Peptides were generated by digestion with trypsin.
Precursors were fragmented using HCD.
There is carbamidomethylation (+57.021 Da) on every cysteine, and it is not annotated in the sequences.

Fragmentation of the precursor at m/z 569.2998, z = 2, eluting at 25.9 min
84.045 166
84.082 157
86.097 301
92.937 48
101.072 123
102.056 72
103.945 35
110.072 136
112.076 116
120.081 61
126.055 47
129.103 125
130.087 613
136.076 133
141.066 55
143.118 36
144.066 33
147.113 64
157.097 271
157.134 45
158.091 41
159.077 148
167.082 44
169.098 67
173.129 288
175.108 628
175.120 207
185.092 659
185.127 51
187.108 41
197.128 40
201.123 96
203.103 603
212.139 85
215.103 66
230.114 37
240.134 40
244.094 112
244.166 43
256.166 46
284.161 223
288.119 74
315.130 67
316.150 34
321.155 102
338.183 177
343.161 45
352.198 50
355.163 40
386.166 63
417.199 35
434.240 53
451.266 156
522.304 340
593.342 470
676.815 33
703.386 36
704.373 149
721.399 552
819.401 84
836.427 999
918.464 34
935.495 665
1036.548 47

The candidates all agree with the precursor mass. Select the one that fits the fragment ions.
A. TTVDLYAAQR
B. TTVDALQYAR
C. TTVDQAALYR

C, i.e. TTVDQAALYR.

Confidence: 0.99
Labelled peaks: imm Q-NH3 (84.045) | imm L/I (86.097) | imm Q (101.072) | imm Y (136.076) | int(AL-CO) (157.134) | y1-NH3 (158.091) | int(TV-CO) (173.129) | a2 (175.108) | y1 (175.120) | b2-H2O (185.092) | int(AL) (185.127) | int(VD-CO) (187.108) | int(TV) (201.123) | b2 (203.103) | int(VD) (215.103) | int(DQ) (244.094) | int(AAL) (256.166) | b3-H2O (284.161) | int(DQA) (315.130) | int(TVD) (316.150) | y2-NH3 (321.155) | y2 (338.183) | int(VDQ) (343.161) | int(DQAA) (386.166) | b4 (417.199) | y3-NH3 (434.240) | y3 (451.266) | y4 (522.304) | y5 (593.342) | y6-NH3 (704.373) | y6 (721.399) | y7-NH3 (819.401) | y7 (836.427) | y8-NH3 (918.464) | y8 (935.495) | y9 (1036.548)